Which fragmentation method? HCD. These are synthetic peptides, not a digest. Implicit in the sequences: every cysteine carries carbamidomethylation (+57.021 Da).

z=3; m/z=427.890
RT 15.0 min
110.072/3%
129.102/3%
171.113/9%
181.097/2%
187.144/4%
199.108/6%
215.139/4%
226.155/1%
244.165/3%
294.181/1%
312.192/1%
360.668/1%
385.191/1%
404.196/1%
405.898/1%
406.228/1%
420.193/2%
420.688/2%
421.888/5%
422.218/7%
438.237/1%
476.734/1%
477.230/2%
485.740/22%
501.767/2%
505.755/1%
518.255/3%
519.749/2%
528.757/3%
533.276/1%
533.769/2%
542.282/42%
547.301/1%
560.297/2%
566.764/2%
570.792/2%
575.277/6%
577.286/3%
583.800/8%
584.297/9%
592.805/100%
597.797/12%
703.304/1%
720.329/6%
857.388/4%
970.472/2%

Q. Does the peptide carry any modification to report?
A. No modifications to list.

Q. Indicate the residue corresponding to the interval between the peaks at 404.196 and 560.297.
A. A gap of 156.101 fits arginine (R), residue mass 156.101.

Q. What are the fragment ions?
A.
244.165,y2
404.196,y3
560.297,y4
720.329,y5
360.668,y5^2
857.388,y6
970.472,y7
485.740,y7^2
542.282,y8^2
592.805,y9^2
199.108,b2
312.192,b3
519.749,b8^2
129.102,y1-H2O
226.155,y2-H2O
703.304,y5-NH3
420.688,y6-NH3^2
477.230,y7-NH3^2
533.769,y8-NH3^2
583.800,y9-H2O^2
584.297,y9-NH3^2
181.097,b2-H2O
294.181,b3-H2O
171.113,a2
421.888,prec-H2O^3
422.218,prec-NH3^3
187.144,int(TI-CO)
215.139,int(TI)
110.072,immonium H

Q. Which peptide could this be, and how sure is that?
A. {"PTILHCRCPK": 0.99}

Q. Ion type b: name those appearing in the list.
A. b2, b3 and b8.

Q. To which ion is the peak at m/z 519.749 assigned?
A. m/z 519.749 is b8^2: the first 8 residues (PTILHCRC), charge 2+.